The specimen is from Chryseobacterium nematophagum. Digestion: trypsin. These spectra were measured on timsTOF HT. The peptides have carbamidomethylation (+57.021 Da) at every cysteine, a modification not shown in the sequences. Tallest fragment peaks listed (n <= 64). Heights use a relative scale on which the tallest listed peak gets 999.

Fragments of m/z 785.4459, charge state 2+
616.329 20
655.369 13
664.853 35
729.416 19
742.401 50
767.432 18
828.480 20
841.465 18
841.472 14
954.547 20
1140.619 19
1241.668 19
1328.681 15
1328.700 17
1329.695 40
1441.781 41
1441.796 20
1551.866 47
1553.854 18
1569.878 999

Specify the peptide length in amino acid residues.
14 residues long.

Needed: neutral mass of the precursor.
Neutral mass: 1568.877 Da; formula: (m/z − 1.00728) × 2.

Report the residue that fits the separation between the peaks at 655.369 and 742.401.
Spacing 87.032 -> serine (S), residue mass 87.032.

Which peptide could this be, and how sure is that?
KLSTGELVSHFVPR
P(correct): 0.99

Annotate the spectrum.
  655.369 y5
  742.401 y6
  841.465 y7
  954.547 y8
  1140.619 y10
  1241.668 y11
  1328.700 y12
  664.853 y12²⁺
  1441.781 y13
  616.329 b6
  729.416 b7
  828.480 b8
  1569.878 prec

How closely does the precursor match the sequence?
We calculate m/z 785.4410, so the error is +6.2 ppm.

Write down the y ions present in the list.
y5, y6, y7, y8, y10, y11, y12 and y13.

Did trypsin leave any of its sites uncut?
Missed cleavage count: 1; located after K1.

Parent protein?
Uncharacterized protein (D1632_05035, A0A3M7LFH3), residues 640 to 653.